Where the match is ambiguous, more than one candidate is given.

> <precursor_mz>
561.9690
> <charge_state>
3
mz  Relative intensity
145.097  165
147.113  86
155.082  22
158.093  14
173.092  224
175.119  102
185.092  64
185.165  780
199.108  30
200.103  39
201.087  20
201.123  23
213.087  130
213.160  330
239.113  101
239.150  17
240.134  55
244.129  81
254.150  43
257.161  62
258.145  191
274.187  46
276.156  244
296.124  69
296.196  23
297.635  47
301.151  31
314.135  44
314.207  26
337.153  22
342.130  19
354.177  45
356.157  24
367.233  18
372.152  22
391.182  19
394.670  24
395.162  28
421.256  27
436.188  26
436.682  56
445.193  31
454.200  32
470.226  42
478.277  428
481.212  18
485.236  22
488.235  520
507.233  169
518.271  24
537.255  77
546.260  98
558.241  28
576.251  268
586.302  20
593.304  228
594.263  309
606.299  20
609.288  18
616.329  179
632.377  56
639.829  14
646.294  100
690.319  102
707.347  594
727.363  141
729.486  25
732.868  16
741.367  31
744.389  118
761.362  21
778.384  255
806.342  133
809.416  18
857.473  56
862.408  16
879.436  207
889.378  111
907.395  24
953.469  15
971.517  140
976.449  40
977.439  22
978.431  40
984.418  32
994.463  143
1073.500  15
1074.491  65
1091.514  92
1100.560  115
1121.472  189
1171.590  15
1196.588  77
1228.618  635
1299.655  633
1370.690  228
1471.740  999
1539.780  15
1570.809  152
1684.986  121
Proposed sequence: IVTAAGAENIQKPDEK - 0.99
Modifications: none
Chemical formula: C72H122N20O26
Monoisotopic mass: 1682.8839 Da
Error: +0.7 ppm
Matched intensity: 57%
Cleavages seen: 15 of 15
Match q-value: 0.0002
Protein: Sister chromatid cohesion protein PDS5 homolog A (Pds5a, Q6A026)
Taxon: Mus musculus
Measured neutral mass: 1682.885 Da
Ion assignments: 147.113 (y(1)), 276.156 (y(2)), 391.182 (y(3)), 488.235 (y(4)), 616.329 (y(5)), 744.389 (y(6)), 857.473 (y(7)), 971.517 (y(8)), 1100.560 (y(9)), 1171.590 (y(10)), 586.302 (y(10)++), 1228.618 (y(11)), 1299.655 (y(12)), 1370.690 (y(13)), 1471.740 (y(14)), 1570.809 (y(15)), 213.160 (b(2)), 314.207 (b(3)), 258.145 (y(2)-H2O), 470.226 (y(4)-H2O), 727.363 (y(6)-NH3), 606.299 (y(11)-NH3++), 296.196 (b(3)-H2O), 367.233 (b(4)-H2O), 809.416 (b(9)-H2O), 185.165 (a(2)), 145.097 (internal TA-CO), 155.082 (internal TA-H2O), 173.092 (internal TA), 185.092 (internal PD-CO), 200.103 (internal AAG), 201.087 (internal AE), 201.123 (internal VT), 213.087 (internal PD), 244.129 (internal TAA), 257.161 (internal QK), 301.151 (internal TAAG), 342.130 (internal PDE), 372.152 (internal GAEN), 485.236 (internal ENIQ)

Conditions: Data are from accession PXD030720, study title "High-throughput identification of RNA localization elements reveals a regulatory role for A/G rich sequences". The sample originates from Mus musculus. The peptides come from proteins digested with trypsin. The instrument in this experiment was Q Exactive HF. Note that fragments of known charge are reported as if singly charged.